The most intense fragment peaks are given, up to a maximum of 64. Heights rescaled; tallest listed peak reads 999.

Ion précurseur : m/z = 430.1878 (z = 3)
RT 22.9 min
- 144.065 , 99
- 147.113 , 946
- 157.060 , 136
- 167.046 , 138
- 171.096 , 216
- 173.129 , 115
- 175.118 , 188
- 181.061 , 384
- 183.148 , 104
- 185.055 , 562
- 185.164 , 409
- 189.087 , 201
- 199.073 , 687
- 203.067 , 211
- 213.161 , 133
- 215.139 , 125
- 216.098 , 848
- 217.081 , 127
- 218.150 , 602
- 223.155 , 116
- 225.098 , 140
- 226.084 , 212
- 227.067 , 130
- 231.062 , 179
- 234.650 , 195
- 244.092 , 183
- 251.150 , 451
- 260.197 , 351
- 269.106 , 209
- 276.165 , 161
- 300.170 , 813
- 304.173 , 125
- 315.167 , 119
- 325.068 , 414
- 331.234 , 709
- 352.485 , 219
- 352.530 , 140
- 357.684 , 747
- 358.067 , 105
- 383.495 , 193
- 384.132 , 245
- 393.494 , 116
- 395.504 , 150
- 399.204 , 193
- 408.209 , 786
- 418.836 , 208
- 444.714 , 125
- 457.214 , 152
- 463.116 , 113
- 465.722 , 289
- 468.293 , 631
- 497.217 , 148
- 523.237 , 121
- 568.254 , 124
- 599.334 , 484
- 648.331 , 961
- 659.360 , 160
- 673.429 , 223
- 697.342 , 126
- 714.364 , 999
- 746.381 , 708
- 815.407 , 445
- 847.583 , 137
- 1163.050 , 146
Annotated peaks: y1 (147.11), y2 (218.15), y3 (331.23), y4 (468.29), y4^2 (234.65), y5 (599.33), y5^2 (300.17), y6 (714.36), y6^2 (357.68), y7 (815.41), y7^2 (408.21), y8^2 (465.72), y9^2 (523.24), b2 (244.09), y6-NH3 (697.34), y7-H2O^2 (399.20), y8-NH3^2 (457.21), b2-H2O (226.08), b2-NH3 (227.07), a2 (216.10), int(DT-CO) (189.09), int(DT-H2O) (199.07), int(DD-CO) (203.07), int(DT) (217.08), int(HL-CO) (223.16), int(DD) (231.06), int(HL) (251.15), int(MH) (269.11), int(DMH) (384.13), int(DMHL) (497.22)
Sequences that fit:
- NEDDTDMHLAK (confident, 99%)
Mods: none | Molecular formula: C51H81N15O22S | Precursor error: +1.1 ppm | Bonds covered: 9 of 10 | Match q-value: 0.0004 | Order taken from the database: N1-E2

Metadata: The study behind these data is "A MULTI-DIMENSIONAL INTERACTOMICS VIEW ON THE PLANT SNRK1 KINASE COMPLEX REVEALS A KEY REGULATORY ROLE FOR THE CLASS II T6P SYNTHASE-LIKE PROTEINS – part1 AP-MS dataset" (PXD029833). Origin (species): Arabidopsis thaliana. Protease for the digest: trypsin.